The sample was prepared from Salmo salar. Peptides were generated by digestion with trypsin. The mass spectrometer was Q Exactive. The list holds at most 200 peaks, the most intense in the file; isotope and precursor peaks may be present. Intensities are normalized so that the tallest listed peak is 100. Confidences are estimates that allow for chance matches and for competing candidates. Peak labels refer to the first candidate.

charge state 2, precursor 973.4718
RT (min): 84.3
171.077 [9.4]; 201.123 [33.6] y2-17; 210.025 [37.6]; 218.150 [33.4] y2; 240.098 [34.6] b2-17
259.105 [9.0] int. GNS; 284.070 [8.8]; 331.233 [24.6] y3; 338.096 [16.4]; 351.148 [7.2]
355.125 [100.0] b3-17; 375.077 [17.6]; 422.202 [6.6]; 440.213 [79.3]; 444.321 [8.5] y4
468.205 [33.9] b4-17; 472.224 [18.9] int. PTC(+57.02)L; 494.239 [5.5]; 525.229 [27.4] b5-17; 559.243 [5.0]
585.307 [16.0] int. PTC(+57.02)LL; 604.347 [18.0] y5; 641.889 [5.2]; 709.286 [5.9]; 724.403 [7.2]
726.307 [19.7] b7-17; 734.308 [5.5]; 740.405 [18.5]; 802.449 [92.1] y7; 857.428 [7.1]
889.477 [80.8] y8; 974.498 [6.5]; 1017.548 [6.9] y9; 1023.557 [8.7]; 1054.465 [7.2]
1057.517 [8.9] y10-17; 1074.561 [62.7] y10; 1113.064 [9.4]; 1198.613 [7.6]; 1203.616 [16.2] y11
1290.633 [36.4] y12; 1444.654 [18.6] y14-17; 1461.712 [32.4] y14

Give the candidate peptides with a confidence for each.
QQDIGNSEGQSPTC(+57.02)LLAK
Chance of being right: 99%
Other candidates: -

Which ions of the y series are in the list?
y2, y3, y4, y5, y7, y8, y9, y10, y11, y12 and y14.

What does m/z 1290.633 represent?
That peak, m/z 1290.633, is y12: the last 12 residues (SEGQSPTCLLAK), charge 1+.